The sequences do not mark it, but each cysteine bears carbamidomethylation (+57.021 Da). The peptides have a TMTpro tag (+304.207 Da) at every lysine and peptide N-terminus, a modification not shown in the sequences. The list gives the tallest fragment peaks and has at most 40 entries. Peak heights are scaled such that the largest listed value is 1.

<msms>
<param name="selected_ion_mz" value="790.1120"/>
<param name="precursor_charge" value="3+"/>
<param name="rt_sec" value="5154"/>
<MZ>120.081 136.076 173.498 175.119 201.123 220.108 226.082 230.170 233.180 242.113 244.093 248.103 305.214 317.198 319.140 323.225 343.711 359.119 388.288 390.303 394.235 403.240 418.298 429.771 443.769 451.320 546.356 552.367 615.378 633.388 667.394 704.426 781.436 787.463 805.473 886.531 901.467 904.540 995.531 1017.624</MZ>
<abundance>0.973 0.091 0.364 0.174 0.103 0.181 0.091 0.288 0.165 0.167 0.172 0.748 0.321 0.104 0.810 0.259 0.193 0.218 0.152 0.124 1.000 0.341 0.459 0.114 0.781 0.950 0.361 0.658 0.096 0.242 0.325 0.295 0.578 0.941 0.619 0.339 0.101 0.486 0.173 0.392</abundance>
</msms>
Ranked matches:
#1 IQSATVLLNEDVNDTK (0.99)
Modified residues: only the fixed ones
Molecular formula: C90[13C]14H176N22[15N]4O35
Calculated mass: 2367.3143 Da
Mass error: -0.0 ppm
Protein: F-box protein 22 (Fbxo22, Q32Q88)
Position in protein: 281-296
Organism: Rattus norvegicus
Neutral mass: 2367.314 Da
Identified fragments: int(TV) (201.123); int(NE-H2O) (226.082); int(NE) (244.093); cleaved tag (305.214); int(NED) (359.119); a1+ (390.303); b1+ (418.298); y1+ (451.320); b2+ (546.356); y2+ (552.367); b3-H2O+ (615.378); b3+ (633.388); y3+ (667.394); b4+ (704.426); y4+ (781.436); b5-H2O+ (787.463); b5+ (805.473); b6-H2O+ (886.531); b6+ (904.540); y6+ (995.531); b7+ (1017.624)

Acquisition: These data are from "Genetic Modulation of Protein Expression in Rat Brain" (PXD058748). Source species: Rattus norvegicus. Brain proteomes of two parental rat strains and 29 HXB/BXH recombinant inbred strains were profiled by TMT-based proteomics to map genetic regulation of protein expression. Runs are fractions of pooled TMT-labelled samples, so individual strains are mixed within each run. Experimental condition: material: whole brain. Enzyme: trypsin. The instrument was Orbitrap Fusion, and the fragmentation method was HCD.